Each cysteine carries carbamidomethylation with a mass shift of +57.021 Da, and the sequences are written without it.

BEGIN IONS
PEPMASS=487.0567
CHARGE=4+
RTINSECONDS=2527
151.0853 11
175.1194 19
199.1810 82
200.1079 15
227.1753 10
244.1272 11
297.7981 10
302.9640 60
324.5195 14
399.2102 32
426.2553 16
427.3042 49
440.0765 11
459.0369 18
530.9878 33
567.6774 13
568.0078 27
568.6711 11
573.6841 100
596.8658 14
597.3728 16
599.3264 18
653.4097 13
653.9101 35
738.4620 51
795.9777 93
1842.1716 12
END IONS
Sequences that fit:
#1 LIKDGLIIRKPVTVHSR, probability 99%
Elemental formula: C88H157N27O22; Calculated monoisotopic mass: 1944.1996 Da; Error: -1.0 ppm; From protein: Large ribosomal subunit protein eL19 (RPL19, P84098); Position in protein: 44-60; Species: Homo sapiens; Neutral mass: 1944.198 Da; Order not shown by the fragments: G5-L6, I8-V12, T13-V14, H15-S16
What each peak is:
573.68: y15 3+
795.98: y14 2+
199.18: a2
738.46: y13 2+
530.99: y14 3+
399.21: y3
175.12: y1
599.33: y5
597.37: y10 2+ isotope
200.11: y3 2+
596.87: y10 2+
653.41: y11 2+
244.13: int KD
227.18: b2

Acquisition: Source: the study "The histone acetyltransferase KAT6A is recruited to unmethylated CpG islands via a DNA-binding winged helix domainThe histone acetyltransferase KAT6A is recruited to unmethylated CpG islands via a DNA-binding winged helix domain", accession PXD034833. Organism of origin: Homo sapiens. Sample details: strain: HEK293; material: cells; extract: FLAG immunoprecipitation. Protease used: trypsin. Mass spectrometer: Q Exactive HF. Fragmentation method: HCD.